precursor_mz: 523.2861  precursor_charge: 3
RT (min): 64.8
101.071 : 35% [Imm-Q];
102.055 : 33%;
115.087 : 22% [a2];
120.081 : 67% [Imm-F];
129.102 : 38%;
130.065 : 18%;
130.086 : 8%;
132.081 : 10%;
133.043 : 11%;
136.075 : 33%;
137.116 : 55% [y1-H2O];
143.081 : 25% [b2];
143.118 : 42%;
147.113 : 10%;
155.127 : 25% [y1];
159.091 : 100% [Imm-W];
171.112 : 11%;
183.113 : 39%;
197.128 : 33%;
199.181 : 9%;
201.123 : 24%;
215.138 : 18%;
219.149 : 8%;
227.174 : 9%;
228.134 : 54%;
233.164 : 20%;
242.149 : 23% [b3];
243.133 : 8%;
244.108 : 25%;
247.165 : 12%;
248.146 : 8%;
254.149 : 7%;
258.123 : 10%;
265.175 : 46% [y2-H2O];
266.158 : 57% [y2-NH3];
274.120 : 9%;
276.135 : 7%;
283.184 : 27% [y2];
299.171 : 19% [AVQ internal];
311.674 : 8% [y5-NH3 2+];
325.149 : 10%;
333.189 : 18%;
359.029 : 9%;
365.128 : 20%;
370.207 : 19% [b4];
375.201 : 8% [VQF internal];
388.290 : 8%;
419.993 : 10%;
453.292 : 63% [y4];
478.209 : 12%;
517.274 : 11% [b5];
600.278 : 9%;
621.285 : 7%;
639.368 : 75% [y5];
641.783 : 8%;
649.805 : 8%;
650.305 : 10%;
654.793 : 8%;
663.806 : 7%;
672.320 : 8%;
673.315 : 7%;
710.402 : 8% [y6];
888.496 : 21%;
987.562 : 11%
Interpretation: AAVQFLNNAWGIQK[+8.0142]
Probability correct: 0.99
Lower-ranked matches: none
Formula: C66[13C]6H110N18[15N]2O19
Error: -2.1 ppm
Matched intensity: 49%
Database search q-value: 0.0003
Source protein: U3 small nucleolar RNA-associated protein NOL7 (NOL7, Q9UMY1)
Residues: 224-237
Organism: Homo sapiens
Stretches of unproven order: L6-N8, G11-I12

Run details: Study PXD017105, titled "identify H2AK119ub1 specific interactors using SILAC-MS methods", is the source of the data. Sample species: Homo sapiens. Digestion protease: trypsin. For these measurements the instrument was Q Exactive and fragmentation was done by HCD.